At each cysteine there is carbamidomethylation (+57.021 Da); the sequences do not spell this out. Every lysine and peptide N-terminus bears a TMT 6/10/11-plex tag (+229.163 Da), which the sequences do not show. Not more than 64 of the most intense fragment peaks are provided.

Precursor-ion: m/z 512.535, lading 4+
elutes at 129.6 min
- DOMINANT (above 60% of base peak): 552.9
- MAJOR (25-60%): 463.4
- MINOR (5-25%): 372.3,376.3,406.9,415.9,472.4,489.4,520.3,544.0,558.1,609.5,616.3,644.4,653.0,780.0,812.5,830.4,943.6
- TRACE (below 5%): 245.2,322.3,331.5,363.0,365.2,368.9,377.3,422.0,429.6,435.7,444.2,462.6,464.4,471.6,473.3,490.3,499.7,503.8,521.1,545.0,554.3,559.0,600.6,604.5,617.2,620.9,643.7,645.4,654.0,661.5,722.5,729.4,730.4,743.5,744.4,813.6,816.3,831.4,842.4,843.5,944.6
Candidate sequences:
* VEADVSLPSMQGDLK, probability 99%
Mods: only the fixed ones
Share of listed intensity explained: 70%
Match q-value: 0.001
From protein: Protein AHNAK2 (AHNAK2, Q8IVF2)
Observed mass: 2046.111 Da
Order not shown by the fragments: V1-V5, P8-D13
Labelled peaks: 245.2 (y2++), 376.3 (y1), 377.3 (y1 isotope), 463.4 (b7-H2O++), 472.4 (b7++ or y2-NH3), 489.4 (y2), 490.3 (y2 isotope), 544.0 (y8-H2O++), 552.9 (y8++), 609.5 (y9++), 653.0 (y10++), 743.5 (b5), 744.4 (b5 isotope), 780.0 (b13++), 812.5 (b6-H2O), 813.6 (b6-H2O isotope), 830.4 (b6), 831.4 (b6 isotope), 943.6 (b7), 944.6 (b7 isotope)

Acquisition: Taxon: Homo sapiens. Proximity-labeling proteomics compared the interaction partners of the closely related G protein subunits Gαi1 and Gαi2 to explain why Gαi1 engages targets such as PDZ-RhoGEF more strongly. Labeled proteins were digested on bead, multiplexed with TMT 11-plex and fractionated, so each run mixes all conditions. The digesting enzyme was trypsin. Instrument used: Orbitrap Fusion. Fragmentation used: CID. Low-resolution MS/MS; allow 0.5 m/z on fragment masses.